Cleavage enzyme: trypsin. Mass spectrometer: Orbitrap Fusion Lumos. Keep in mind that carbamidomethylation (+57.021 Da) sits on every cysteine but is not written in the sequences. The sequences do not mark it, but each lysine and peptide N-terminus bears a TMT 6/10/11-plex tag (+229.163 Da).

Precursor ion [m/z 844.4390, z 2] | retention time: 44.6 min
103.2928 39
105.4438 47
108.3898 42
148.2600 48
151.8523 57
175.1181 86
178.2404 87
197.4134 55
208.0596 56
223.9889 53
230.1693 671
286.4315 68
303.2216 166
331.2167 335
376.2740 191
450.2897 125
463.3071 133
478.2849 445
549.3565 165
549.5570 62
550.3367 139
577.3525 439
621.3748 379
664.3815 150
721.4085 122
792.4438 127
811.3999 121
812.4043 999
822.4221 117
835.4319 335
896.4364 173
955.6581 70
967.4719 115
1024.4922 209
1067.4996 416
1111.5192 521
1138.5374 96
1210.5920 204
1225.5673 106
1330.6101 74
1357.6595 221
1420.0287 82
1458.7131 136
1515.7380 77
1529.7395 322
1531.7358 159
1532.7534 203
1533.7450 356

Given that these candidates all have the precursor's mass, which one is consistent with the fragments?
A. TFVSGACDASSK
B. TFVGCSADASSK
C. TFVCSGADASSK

A, namely TFVSGACDASSK. b and y ion matches: 19 for A, 13 for B and 13 for C.

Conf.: 99%
Annotation: 230.1693: whole tag | 303.2216: a1 | 331.2167: b1 | 376.2740: y1 | 450.2897: a2 | 463.3071: y2 | 478.2849: b2 | 549.3565: a3 | 550.3367: y3 | 577.3525: b3 | 621.3748: y4 | 664.3815: b4 | 721.4085: b5 | 792.4438: b6 | 835.4319: parent-H2O²⁺ | 896.4364: y6 | 967.4719: y7 | 1024.4922: y8 | 1067.4996: b8 | 1111.5192: y9 | 1138.5374: b9 | 1210.5920: y10 | 1225.5673: b10 | 1357.6595: y11